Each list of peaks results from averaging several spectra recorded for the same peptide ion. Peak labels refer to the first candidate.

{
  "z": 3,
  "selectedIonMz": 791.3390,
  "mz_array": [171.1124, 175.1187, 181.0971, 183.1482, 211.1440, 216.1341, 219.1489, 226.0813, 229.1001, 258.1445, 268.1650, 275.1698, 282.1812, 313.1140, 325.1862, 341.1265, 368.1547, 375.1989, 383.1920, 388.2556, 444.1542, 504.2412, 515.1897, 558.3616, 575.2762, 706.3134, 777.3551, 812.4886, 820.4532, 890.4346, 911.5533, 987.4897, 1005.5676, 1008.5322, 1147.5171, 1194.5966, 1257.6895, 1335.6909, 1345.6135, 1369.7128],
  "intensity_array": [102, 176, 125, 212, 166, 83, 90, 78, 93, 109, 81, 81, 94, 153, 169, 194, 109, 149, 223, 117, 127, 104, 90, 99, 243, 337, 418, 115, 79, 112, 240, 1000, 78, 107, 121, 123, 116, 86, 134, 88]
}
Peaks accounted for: y1+ +R at 175.1187 | y3+ +AE at 375.1989 | y4+ +E at 504.2412 | y5+ +A at 575.2762 | y6+ +M at 706.3134 | y7+ +A at 777.3551 | y8+ +L at 890.4346 | y9+ +P at 987.4897 | y10+ +C(cam) at 1147.5171 | y12+ +PT at 1345.6135 | int PL-CO at 183.1482 | int PL at 211.1440 | int PLA at 282.1812
Sequence: EN(deam)SMAC(cam)VSFPTC(cam)PLAMAEAER, probability 99%
Modifications: deamidation on N2, carbamidomethylation on C6 and carbamidomethylation on C12
Elemental formula: C97H154N26O35S4
Intensity explained: 51%
Protein match: Sulfite reductase [NADPH] hemoprotein beta-component (cysI, P17846)
Species: Escherichia coli
Order taken from the database: E1-F9, P10-T11, A19-E20

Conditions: Origin (species): Escherichia coli. The technique used to fragment the peptides was HCD.